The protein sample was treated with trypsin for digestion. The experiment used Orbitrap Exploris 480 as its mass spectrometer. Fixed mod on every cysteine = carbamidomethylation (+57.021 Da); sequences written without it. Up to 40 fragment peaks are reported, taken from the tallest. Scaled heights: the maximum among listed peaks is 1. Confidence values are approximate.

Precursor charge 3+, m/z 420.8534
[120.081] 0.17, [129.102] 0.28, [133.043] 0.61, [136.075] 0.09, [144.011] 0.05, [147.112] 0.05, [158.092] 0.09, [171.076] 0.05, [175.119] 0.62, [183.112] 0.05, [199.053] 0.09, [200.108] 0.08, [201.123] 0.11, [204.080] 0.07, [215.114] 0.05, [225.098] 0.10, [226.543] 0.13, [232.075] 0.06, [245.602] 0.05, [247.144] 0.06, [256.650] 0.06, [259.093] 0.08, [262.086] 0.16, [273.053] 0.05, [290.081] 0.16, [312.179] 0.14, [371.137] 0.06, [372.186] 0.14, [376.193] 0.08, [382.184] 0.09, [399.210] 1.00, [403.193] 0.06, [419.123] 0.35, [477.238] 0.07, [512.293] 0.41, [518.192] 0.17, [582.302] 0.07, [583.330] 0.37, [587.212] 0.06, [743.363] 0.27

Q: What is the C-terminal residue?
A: Arginine, R.

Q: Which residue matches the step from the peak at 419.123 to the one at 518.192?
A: The gap amounts to 99.069; the matching residue is valine (V) at residue mass 99.068.

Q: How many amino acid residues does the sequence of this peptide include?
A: The peptide is 10 residues long.

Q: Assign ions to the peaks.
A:
* 175.119 = y(1) +R
* 312.179 = y(2) +H
* 399.210 = y(3) +S
* 200.108 = y(3)^2
* 512.293 = y(4) +I
* 256.650 = y(4)^2
* 583.330 = y(5) +A
* 743.363 = y(6) +C
* 372.186 = y(6)^2
* 290.081 = b(2) +CE
* 419.123 = b(3) +E
* 518.192 = b(4) +V
* 158.092 = y(1)-NH3
* 382.184 = y(3)-NH3
* 477.238 = y(8)-H2O^2
* 133.043 = a(1)
* 262.086 = a(2)
* 183.112 = int(IS-H2O)
* 201.123 = int(IS)
* 204.080 = int(CA-CO)
* 225.098 = int(SH)
* 232.075 = int(CA)
* 259.093 = int(EE)

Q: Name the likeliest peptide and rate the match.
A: CEEVCAISHR
Reliability: very strong, 99%